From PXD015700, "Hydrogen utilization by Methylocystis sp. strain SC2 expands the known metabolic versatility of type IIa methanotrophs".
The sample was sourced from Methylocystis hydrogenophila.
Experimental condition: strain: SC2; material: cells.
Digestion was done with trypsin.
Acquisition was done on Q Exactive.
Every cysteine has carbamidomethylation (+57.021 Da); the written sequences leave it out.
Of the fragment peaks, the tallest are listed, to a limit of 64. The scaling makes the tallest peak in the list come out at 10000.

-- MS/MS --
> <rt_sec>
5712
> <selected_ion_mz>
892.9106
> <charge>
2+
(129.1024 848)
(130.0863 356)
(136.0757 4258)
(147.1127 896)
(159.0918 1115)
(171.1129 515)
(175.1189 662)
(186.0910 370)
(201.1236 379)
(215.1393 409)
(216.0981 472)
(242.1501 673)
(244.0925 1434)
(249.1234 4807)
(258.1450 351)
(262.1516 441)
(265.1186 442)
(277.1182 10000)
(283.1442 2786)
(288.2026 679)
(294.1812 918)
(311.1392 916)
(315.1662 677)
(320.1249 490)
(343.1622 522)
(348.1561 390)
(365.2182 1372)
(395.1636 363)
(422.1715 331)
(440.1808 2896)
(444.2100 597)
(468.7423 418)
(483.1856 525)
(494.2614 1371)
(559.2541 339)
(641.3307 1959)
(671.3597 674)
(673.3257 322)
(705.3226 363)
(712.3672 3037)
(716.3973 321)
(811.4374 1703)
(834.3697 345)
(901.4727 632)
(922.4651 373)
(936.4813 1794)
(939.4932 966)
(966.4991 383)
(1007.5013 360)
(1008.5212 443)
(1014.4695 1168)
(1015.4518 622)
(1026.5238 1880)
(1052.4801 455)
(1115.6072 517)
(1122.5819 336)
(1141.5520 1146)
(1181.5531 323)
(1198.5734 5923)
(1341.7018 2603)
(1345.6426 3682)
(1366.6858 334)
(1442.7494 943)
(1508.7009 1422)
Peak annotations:
147.1127: y1
294.1812: y2
365.2182: y3
494.2614: y4
641.3307: y5
712.3672: y6
811.4374: y7
939.4932: y8
1026.5238: y9
1141.5520: y10
1198.5734: y11
1345.6426: y12
673.3257: y12²⁺
1508.7009: y13
277.1182: b2
440.1808: b3
129.1024: y1-H2O
130.0863: y1-NH3
922.4651: y8-NH3
1008.5212: y9-H2O
1181.5531: y11-NH3
422.1715: b3-H2O
249.1234: a2
171.1129: VA internal
216.0981: SQ internal
283.1442: YF-CO internal
311.1392: YF internal
315.1662: SQV internal
320.1249: FGD internal
348.1561: AFE internal
483.1856: YFGD internal
136.0757: imm Y
Putative IDs:
1) FEYFGDSQVAFEAFK (high)
Modifications: none | Error: -1.5 ppm | Bonds covered: 13 of 14 | Measured neutral mass: 1783.807 Da | Order not fixed by the main ion series: F1-E2